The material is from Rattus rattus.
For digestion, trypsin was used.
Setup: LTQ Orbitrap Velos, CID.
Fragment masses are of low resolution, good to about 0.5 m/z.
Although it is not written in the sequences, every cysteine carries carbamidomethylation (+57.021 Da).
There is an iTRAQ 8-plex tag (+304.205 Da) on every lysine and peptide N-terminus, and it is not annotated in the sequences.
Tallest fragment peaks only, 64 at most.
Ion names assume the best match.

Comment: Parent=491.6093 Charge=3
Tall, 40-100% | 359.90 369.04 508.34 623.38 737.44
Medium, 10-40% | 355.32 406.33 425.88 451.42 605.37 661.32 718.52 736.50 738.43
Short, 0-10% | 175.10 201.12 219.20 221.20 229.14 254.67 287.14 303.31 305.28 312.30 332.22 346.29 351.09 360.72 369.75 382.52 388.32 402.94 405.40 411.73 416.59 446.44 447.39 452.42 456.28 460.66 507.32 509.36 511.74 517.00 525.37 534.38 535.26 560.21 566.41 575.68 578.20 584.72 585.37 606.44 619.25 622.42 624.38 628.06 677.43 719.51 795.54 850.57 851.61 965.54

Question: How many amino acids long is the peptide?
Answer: Length: 7 residues.

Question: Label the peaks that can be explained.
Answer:
451.42,y1
508.34,y2
623.38,y3
312.30,y3++
736.50,y4
369.04,y4++
534.38,y6++
406.33,b1
737.44,b3
850.57,b4
425.88,b4++
965.54,b5
605.37,y3-H2O
718.52,y4-H2O
359.90,y4-H2O++
507.32,a2
452.42,y1 M+1
509.36,y2 M+1
624.38,y3 M+1
719.51,y4-H2O M+1
738.43,b3 M+1
851.61,b4 M+1

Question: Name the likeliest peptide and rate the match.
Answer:
  TEW[Oxidation]LDGK, probability 0.90

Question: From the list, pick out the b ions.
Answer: b1, b3, b4 and b5.